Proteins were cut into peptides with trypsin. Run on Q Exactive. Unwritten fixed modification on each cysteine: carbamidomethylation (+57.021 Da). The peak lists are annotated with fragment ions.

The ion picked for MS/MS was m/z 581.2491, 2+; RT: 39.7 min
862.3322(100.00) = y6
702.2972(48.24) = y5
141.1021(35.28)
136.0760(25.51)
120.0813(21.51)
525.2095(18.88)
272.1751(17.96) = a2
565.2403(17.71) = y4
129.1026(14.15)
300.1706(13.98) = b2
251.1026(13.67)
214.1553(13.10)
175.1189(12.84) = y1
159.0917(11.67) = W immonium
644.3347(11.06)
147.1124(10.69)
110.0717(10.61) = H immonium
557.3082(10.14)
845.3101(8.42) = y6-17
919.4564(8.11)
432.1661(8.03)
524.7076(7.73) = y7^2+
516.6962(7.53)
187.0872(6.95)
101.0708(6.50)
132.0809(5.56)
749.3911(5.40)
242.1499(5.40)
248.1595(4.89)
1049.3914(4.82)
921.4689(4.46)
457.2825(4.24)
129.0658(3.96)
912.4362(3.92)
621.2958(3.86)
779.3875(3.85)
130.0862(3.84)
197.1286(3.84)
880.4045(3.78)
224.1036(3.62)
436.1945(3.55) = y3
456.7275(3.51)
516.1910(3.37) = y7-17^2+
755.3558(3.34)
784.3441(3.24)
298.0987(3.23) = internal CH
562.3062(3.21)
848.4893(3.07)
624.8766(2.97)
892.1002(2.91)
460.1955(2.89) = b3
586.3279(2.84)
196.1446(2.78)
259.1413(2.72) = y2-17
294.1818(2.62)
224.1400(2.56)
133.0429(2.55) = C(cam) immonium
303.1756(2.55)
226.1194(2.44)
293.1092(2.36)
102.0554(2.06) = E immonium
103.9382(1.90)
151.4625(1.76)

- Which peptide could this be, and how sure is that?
  LWCHECTR, probability 99%